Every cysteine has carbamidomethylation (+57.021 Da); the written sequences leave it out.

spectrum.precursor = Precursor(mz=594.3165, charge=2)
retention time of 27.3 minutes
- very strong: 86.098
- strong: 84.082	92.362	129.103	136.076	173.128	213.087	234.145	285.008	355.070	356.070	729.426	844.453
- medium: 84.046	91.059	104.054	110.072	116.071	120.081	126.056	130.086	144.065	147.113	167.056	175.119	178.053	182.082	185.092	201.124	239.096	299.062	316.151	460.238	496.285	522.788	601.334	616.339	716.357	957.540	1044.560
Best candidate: (ac)-TSIDIRPESK
Assignment confidence: secure, 99%
PTMs: acetylation on the N-terminus | Molecular formula: C50H86N14O19 | Theoretical neutral mass: 1186.6194 Da | Precursor mass error: -0.8 ppm | Intensity explained: 65% | Bonds covered: 8 of 9 | Protein match: Proteasome activator complex subunit 1 (psme1, A0A1S3NIG0) | Position in protein: 2-11 | Taxon: Salmo salar
Fragment ions: 84.046 imm(E-H2O), 84.082 imm(K-NH3), 86.098 imm(L/I), 116.071 a1, 129.103 y1-H2O, 130.086 y1-NH3, 144.065 b1, 147.113 y1, 173.128 int SI-CO, 201.124 int SI, 213.087 b2-H2O, 234.145 y2, 316.151 int SID, 460.238 y4, 496.285 int IRPE, 522.788 y9(2+), 616.339 y5, 729.426 y6, 844.453 y7, 957.540 y8, 1044.560 y9

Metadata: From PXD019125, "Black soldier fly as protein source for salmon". The biological material was derived from Salmo salar. Recorded for this sample: material: skin mucus; time: 7 weeks of feeding. For digestion, trypsin was used. Acquisition: HCD on Q Exactive.